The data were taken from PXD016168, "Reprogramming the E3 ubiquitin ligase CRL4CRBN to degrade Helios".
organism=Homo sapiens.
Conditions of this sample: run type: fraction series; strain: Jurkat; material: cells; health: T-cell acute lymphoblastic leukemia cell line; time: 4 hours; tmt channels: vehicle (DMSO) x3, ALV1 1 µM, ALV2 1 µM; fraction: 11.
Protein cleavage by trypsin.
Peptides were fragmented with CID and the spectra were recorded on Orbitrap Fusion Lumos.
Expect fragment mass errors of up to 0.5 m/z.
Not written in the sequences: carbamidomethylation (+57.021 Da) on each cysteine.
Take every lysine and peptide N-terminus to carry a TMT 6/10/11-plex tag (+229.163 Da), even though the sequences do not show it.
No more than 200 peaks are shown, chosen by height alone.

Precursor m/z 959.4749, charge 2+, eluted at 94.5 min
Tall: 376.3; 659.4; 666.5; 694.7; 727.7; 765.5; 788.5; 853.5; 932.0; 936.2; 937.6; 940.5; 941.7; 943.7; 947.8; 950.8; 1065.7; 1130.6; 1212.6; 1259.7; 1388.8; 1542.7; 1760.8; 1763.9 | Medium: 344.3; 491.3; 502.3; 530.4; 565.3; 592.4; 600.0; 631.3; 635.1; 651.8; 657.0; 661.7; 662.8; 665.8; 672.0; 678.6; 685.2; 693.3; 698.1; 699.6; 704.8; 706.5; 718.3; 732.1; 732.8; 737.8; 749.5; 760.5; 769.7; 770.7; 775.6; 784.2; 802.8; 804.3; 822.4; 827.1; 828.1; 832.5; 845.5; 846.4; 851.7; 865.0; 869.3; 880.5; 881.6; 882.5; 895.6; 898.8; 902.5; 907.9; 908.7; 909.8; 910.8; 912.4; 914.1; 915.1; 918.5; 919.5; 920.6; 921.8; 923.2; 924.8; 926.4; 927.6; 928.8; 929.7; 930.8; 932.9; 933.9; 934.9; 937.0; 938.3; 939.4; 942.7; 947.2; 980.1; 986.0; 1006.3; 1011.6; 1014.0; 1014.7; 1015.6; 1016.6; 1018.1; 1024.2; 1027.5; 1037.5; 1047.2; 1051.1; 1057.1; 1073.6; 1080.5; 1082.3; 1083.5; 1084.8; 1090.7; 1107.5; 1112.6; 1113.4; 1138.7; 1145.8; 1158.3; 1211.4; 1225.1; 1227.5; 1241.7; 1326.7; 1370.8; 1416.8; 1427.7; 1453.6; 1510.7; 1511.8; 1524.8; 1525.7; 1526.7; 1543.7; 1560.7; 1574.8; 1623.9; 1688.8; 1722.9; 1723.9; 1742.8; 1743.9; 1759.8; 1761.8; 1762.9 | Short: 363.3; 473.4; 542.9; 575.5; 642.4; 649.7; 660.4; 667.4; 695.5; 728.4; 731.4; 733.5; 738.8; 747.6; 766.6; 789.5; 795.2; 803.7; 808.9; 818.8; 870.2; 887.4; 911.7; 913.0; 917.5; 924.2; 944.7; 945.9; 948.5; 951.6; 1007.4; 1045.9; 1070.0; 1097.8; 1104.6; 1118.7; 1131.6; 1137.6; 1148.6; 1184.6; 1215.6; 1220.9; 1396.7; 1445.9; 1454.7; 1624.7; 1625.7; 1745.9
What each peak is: b1 at 344.3, y1 at 376.3, y2 at 491.3, a2 at 502.3, b2 at 530.4, y3 at 592.4, b3-NH3 at 642.4, b3 at 659.4, b3 13C at 660.4, y4 at 706.5, a4 at 760.5, b4 at 788.5, b4 13C at 789.5, b5 at 845.5, y5 at 853.5, b6 at 902.5, parent-H2O++ at 950.8, y6 at 1016.6, b7 at 1065.7, y7 at 1073.6, y8 at 1130.6, y8 13C at 1131.6, b8 at 1212.6, y9-H2O at 1241.7, y9 at 1259.7, b9 at 1326.7, y10-H2O at 1370.8, y10 at 1388.8, b10 at 1427.7, b11-H2O at 1524.8, b11-NH3 at 1525.7, b11-NH3 13C at 1526.7, b11 at 1542.7, b11 13C at 1543.7, y11 at 1574.8
Proposed peptides:
1. NWEEGGYFNTDK 0.99
Theoretical neutral mass: 1916.9310 Da | Error: +2.2 ppm | Cleavages seen: 11 of 11 | Protein match: Fatty acid CoA ligase Acsl3 (ACSL3, O95573) | Taxon: Homo sapiens | Measured neutral mass: 1916.935 Da